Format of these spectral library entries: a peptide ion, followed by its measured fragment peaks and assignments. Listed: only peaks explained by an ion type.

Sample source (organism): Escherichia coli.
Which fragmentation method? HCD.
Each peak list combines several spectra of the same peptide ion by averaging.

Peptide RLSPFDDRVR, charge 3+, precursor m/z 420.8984
112.087 31 Imm-R-NH3
120.081 55 Imm-F
157.109 22 y1-H2O
158.092 24 y1-NH3
175.120 166 y1
215.648 208 y3^2
264.158 17 y4-H2O^2
264.648 36 y4-NH3^2
273.162 999 y4^2
274.190 35 y2
339.214 19 b3-H2O
357.225 116 b3
415.225 98 parent-NH3^3
452.734 23 y7^2
494.254 40 b8^2
496.253 51 y8^2
528.289 30 y4-NH3
552.796 59 y9^2
643.315 55 y5-NH3
699.341 56 b6-NH3
716.373 323 b6
831.403 38 b7
Confidence: very strong

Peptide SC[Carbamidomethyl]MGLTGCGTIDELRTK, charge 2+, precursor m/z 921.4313
102.055 266 Imm-E
104.053 495 Imm-M
129.102 999 y1-H2O
130.086 171 y1-NH3
133.042 262 Imm-C(cam)
147.112 195 y1
220.074 158 a2
248.069 936 b2
349.098 185 int. C[Carbamidomethyl]MG
436.129 231 b4
517.343 259 y4
646.384 504 y5
761.410 254 y6
1032.564 294 y9
1135.570 148 y10
1192.594 537 y11
1293.641 661 y12
1463.740 223 y14
Confidence: very strong

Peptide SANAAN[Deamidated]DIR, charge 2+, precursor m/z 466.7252
131.082 449 a2
158.093 277 y1-NH3
159.077 255 b2
175.119 648 y1
273.119 108 b3
288.203 999 y2
386.204 113 y3-NH3
403.231 235 y3
518.259 286 y4
589.294 237 y5
774.374 118 y7
Confidence: very strong